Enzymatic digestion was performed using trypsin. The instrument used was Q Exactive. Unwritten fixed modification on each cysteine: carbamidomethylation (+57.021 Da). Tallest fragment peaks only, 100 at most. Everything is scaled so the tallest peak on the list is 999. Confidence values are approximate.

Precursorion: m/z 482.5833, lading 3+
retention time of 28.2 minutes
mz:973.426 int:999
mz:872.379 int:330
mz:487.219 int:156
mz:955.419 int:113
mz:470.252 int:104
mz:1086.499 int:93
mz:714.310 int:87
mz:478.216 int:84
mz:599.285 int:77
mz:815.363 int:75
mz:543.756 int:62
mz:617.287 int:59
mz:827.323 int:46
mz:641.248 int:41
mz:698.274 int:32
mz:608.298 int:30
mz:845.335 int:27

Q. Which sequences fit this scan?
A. VIFITGTDEHGEK
Probability: 0.99
Other possibilities: none

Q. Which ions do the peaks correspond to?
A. 973.426 -> y9, 872.379 -> y8, 487.219 -> y9++, 955.419 -> y9-H2O, 1086.499 -> y10, 714.310 -> y6, 478.216 -> y9-H2O++, 599.285 -> y5, 815.363 -> y7, 543.756 -> y10++, 617.287 -> y11++, 608.298 -> y11-H2O++

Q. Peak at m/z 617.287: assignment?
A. The ion y11++ accounts for m/z 617.287: the last 11 residues (FITGTDEHGEK), charge 2+.